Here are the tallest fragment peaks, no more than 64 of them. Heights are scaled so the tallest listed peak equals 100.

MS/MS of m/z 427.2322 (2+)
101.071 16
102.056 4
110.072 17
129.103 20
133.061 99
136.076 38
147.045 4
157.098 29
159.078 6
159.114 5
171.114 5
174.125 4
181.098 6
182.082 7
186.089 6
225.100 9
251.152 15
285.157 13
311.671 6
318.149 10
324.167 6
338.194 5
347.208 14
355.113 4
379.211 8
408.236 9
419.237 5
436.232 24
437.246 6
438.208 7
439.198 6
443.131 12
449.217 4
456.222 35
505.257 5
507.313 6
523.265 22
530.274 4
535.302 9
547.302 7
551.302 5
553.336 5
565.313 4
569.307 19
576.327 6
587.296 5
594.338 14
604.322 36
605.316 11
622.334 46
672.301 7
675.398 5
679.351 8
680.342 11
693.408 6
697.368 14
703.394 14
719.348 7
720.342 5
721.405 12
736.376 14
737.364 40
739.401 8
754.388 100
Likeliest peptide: VGQLHSVN
Probability correct: 0.99
Other candidates: n/a
Modified residues: none
Calculated mass: 852.4454 Da
Error: +5.2 ppm
Intensity explained: 72%
Cleavage: one end was not made by the enzyme
Stretches of unproven order: none
Peak identities: 101.071 immonium Q; 110.072 immonium H; 129.103 a2; 133.061 y1; 157.098 b2; 186.089 internal-GQ; 225.100 internal-HS; 251.152 internal-LH; 285.157 b3; 311.671 b6++; 324.167 internal-HSV; 379.211 internal-QLH; 436.232 internal-GQLH; 438.208 y4-H2O; 439.198 y4-NH3; 456.222 y4; 535.302 b5; 551.302 y5-H2O; 569.307 y5; 594.338 a6; 604.322 b6-H2O; 622.334 b6; 679.351 y6-H2O; 680.342 y6-NH3; 693.408 a7; 697.368 y6; 703.394 b7-H2O; 721.405 b7; 736.376 y7-H2O; 737.364 y7-NH3; 754.388 y7

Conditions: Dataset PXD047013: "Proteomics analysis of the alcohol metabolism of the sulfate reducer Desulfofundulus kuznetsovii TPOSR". Sample organism: Desulfofundulus sp. TPOSR. The study asks which enzymes a newly isolated thermophilic sulfate reducer uses to oxidise methanol, since its methyl transferase operon is incomplete. Cells were grown with sulfate and methanol, ethanol or lactate as electron donor, in medium with or without cobalt and vitamin B12, and whole-cell proteomes were compared by label-free quantification. Recorded for this sample: strain: TPOSR (DSM 110707); genome: GCF_011393055.1; material: cells; treatment: methanol (20 mM) as electron donor; time: mid-exponential phase. Proteolytic enzyme: trypsin. Precursors were fragmented using HCD; instrument: Orbitrap Exploris 480.